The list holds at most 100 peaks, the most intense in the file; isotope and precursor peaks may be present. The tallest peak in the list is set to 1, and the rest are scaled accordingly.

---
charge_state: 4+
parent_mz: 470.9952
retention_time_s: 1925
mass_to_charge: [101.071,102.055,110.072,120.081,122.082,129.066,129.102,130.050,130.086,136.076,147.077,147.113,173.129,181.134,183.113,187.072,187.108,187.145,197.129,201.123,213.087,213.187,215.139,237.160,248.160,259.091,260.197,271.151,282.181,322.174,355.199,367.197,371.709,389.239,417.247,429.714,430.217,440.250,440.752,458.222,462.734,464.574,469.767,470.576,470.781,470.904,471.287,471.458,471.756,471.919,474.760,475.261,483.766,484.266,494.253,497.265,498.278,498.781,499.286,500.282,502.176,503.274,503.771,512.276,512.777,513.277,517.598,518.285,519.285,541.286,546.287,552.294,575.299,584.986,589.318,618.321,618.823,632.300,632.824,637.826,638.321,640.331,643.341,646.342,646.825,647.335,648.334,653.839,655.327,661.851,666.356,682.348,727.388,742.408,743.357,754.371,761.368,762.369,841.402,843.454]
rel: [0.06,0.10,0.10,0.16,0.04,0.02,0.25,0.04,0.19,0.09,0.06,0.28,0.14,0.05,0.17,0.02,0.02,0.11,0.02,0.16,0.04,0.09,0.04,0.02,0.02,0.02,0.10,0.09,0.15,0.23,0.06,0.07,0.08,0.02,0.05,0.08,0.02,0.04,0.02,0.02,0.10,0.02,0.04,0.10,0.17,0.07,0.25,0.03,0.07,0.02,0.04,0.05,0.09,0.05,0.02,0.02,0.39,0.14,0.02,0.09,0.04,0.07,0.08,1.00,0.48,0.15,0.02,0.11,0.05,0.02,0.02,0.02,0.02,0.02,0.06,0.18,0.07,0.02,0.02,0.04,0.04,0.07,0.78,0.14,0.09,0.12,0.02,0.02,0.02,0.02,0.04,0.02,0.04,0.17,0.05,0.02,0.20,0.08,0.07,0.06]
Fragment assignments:
m/z 147.113: y(1) +K
m/z 260.197: y(2) +I
m/z 389.239: y(3) +E
m/z 518.285: y(4) +E
m/z 589.318: y(5) +A
m/z 646.342: y(6) +G
m/z 761.368: y(7) +D
m/z 429.714: y(8)²⁺ +P
m/z 458.222: y(9)²⁺ +G
m/z 271.151: b(2) +RN
m/z 355.199: b(6)²⁺
m/z 440.250: b(8)²⁺ +LG
m/z 483.766: b(9)²⁺ +S
m/z 512.276: b(10)²⁺ +G
m/z 618.321: b(12)²⁺ +PD
m/z 646.825: b(13)²⁺ +G
m/z 682.348: b(14)²⁺ +A
m/z 129.102: y(1)-H2O
m/z 130.086: y(1)-NH3
m/z 743.357: y(7)-H2O
m/z 841.402: y(8)-NH3
m/z 474.760: b(9)-H2O²⁺
m/z 503.274: b(10)-H2O²⁺
m/z 552.294: b(11)-NH3²⁺
m/z 637.826: b(13)-H2O²⁺
m/z 102.055: immonium E
m/z 430.217: y(8)²⁺ isotope
m/z 440.752: b(8)²⁺ isotope
m/z 475.261: b(9)-H2O²⁺ isotope
m/z 484.266: b(9)²⁺ isotope
m/z 512.777: b(10)²⁺ isotope
m/z 513.277: b(10)²⁺ 2nd isotope
m/z 519.285: y(4) isotope
m/z 618.823: b(12)²⁺ isotope
m/z 762.369: y(7) isotope
Sequence: RNPANRLGSGPDGAEEIK (very high)
Chemical formula: C77H129N27O28
Monoisotopic mass: 1879.9500 Da
Matched intensity: 45%
Backbone bonds with an ion: 12 of 17
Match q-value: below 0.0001
Protein's organism: Mus musculus
Precursor neutral mass: 1879.952 Da

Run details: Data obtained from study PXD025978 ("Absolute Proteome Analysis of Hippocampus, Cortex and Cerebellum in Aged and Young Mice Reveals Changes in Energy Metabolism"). The sample derives from Mus musculus. Sample details: strain: C57BL/10J; extract: SDS lysate, MED FASP LysC and trypsin digest. Peptides were produced with trypsin as the protease. Spectra were acquired by HCD fragmentation; the instrument was Q Exactive HF.